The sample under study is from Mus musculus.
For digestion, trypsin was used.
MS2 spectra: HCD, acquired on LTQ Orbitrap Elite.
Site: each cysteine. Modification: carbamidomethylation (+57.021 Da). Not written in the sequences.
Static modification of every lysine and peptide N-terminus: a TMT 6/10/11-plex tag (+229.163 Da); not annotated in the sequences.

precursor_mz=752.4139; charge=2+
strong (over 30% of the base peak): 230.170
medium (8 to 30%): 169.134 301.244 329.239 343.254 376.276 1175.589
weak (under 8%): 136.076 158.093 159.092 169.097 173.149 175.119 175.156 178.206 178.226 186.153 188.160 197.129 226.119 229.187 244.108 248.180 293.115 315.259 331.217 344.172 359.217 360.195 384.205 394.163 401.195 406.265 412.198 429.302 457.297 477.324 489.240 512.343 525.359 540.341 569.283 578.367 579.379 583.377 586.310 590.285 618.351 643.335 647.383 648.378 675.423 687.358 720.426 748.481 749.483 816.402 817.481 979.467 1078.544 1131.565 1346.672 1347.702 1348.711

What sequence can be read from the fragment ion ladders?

The precursor sits at m/z 752.4139 with charge 2+, so the neutral mass is 1502.813 Da.

The y series goes from the C-terminus, and its starting value is water plus a proton (19.018):
y1 175.119: +156.101 = R
y 586.310: +411.191 = a stretch of undetermined residues
y 687.358: +101.048 = T
y 816.402: +129.044 = E
y 979.467: +163.065 = Y
y 1078.544: +99.077 = V
y 1175.589: +97.045 = P
Difference between MH+ and the last y ion: 328.23 = V with the terminal +229.16

b ions: N-terminus first, starting mass one proton (1.007):
b1 329.239: +328.232 = V with the terminal +229.16
b3 525.359: +196.120 = a gap that could be P + V

Reading, N- to C-terminus: VPVYET{411.191}R (unresolved stretches are given as masses).

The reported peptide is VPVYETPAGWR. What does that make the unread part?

Gap 411.191 -> PAGW (411.191)
Peptide mass: 1502.808 Da (calculated).

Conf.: 99%
Ion assignments: Y immonium at 136.076 | y(1)-NH3 at 158.093 | W immonium at 159.092 | y(1) at 175.119 | int PAG at 226.119 | tag ion at 230.170 | a(1) at 301.244 | b(1) at 329.239 | y(2)-NH3 at 344.172 | int PVY at 360.195 | int YET at 394.163 | y(3)-NH3 at 401.195 | int PAGW at 412.198 | b(3) at 525.359 | y(5)-NH3 at 569.283 | y(5) at 586.310 | int PVYET at 590.285 | y(6) at 687.358 | y(7) at 816.402 | y(8) at 979.467 | y(9) at 1078.544 | y(10) at 1175.589